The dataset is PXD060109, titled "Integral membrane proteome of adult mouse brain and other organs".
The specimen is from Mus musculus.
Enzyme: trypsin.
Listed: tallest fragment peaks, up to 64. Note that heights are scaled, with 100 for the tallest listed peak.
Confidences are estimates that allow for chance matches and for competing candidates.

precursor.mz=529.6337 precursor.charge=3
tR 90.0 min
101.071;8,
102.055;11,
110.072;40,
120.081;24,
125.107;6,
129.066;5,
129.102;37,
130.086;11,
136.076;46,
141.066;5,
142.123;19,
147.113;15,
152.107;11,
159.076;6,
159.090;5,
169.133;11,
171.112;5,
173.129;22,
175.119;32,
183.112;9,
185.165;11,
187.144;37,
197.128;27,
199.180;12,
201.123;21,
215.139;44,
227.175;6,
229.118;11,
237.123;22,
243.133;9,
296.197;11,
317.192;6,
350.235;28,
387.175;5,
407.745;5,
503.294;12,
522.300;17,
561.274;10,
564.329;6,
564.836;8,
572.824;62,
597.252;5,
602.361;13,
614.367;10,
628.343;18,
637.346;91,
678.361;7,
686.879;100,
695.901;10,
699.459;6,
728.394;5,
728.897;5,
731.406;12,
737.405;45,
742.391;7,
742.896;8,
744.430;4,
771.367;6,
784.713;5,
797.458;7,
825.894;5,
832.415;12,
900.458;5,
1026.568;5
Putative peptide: LTVETTQDILRAAR, 99%
PTMs: none
Mass error: +0.3 ppm
Matched intensity: 60%
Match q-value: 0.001
Source protein: Cell surface A33 antigen (Gpa33, Q9JKA5)
Position in protein: 22-35
Taxon: Mus musculus
Observed mass: 1585.879 Da
Peptide ends: one end was not made by the enzyme
Peak assignments: 101.071 (immonium Q); 102.055 (immonium E); 173.129 (TV-28 internal); 175.119 (y1); 183.112 (TV-18 internal); 187.144 (a2); 197.128 (b2-18); 199.180 (IL-28 internal); 201.123 (TV internal); 215.139 (b2); 227.175 (IL internal); 229.118 (VE internal); 296.197 (b3-18); 317.192 (y3); 350.235 (y6^2+); 407.745 (y7^2+); 522.300 (y9^2+); 572.824 (y10^2+); 628.343 (y11-18^2+); 637.346 (y11^2+); 678.361 (y12-17^2+); 686.879 (y12^2+); 699.459 (y6); 728.394 (y13-18^2+); 728.897 (y13-17^2+); 737.405 (y13^2+); 797.458 (y7-17); 1026.568 (y9-17)